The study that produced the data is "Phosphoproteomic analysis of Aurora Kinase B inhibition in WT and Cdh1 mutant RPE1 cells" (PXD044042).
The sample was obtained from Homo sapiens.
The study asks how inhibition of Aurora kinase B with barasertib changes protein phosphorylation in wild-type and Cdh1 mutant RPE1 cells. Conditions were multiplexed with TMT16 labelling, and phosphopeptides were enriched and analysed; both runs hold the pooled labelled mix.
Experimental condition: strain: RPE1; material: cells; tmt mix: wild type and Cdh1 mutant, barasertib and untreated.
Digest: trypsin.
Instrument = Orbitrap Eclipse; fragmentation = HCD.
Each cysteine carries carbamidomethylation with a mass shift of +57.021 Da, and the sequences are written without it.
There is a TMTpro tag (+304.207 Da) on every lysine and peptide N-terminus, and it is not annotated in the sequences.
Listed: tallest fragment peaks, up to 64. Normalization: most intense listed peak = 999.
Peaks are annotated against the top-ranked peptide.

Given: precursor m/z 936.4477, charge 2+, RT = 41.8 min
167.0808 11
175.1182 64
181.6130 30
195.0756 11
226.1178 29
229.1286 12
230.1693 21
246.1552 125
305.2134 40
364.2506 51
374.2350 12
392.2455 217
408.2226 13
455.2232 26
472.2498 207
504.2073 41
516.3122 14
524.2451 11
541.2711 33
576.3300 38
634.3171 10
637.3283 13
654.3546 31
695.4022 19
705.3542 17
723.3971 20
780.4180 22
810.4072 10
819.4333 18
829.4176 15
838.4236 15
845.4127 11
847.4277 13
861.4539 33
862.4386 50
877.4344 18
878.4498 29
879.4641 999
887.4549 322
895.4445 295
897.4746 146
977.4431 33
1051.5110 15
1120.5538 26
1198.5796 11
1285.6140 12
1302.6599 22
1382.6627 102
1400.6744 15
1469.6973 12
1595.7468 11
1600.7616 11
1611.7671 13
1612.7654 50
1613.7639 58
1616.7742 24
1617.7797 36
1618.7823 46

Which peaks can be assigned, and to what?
{"175.1182": "y1", "246.1552": "y2", "472.2498": "y4", "977.4431": "y8", "392.2455": "b1", "576.3300": "b3", "723.3971": "b4", "780.4180": "b5", "895.4445": "b6", "1120.5538": "b8", "229.1286": "y2-NH3", "455.2232": "y4-NH3", "541.2711": "y5-H3PO4", "654.3546": "y6-H3PO4", "879.4641": "y8-H3PO4", "1051.5110": "y10-H3PO4", "1198.5796": "y11-H3PO4", "1285.6140": "y12-H3PO4", "1382.6627": "y13-H3PO4", "877.4344": "b6-H2O", "1302.6599": "b10-H3PO4", "364.2506": "a1", "695.4022": "a4", "887.4549": "prec-H3PO4++", "226.1178": "int PQ", "504.2073": "int PSFGD", "305.2134": "tag ion"}

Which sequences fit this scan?
SPSFGDPQLS(ph)PEAR - 99%

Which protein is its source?
Supervillin (SVIL, O95425), residues 261 to 274.

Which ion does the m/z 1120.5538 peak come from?
At m/z 1120.5538 the ion is b8, which denotes the first 8 residues (SPSFGDPQ), charge 1+.